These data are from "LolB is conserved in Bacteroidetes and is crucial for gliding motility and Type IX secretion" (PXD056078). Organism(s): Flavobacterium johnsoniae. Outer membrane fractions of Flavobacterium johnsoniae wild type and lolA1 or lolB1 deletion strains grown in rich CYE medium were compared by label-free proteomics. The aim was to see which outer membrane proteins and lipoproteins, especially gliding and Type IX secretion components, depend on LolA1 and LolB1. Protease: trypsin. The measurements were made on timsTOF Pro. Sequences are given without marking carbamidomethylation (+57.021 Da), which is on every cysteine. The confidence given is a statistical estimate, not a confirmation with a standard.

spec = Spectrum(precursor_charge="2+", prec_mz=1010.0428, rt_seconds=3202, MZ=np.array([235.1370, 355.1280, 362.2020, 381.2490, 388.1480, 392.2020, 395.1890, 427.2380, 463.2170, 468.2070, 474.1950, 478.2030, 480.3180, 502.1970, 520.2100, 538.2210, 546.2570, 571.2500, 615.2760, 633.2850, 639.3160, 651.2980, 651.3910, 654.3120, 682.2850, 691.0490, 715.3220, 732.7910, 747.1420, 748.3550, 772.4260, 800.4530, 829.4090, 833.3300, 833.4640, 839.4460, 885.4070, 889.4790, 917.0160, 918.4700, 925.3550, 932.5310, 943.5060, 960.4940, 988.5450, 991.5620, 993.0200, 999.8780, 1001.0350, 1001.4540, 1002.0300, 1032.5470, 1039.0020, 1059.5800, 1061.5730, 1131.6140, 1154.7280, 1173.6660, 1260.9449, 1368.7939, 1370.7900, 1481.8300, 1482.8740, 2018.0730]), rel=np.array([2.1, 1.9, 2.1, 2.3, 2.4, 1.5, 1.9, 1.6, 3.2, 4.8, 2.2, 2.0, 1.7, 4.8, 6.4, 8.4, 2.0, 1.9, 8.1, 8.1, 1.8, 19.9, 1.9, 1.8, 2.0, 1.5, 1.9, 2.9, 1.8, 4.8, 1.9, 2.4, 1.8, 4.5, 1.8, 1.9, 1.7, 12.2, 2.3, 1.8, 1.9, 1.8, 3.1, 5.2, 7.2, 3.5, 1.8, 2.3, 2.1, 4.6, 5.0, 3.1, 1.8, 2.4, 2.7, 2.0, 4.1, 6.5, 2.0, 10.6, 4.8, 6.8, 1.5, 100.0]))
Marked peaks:
- y_4, 362.2020
- internal-PVIA, 381.2490
- internal-SFDL, 463.2170
- internal-PVIAV, 480.3180
- b_5-H2O, 520.2100
- b_5, 538.2210
- b_6-H2O, 633.2850
- b_6, 651.2980
- b_7, 748.3550
- b_8-H2O, 829.4090
- y_10, 889.4790
- b_9, 960.4940
- y_11, 988.5450
- p-H2O++, 1001.0350
- y_12, 1059.5800
- y_15, 1368.7939
Interpretation: STSFDLPVIAVGNLSVGGTGK - highly likely
Precursor mass error: +1.3 ppm
Matched intensity: 30%
Cleavages seen: 7 of 20
Taxon: Flavobacterium johnsoniae
Measured neutral mass: 2018.071 Da
Residues the ladder does not order: S1-D5, V8-I9, G12-G17, G18-K21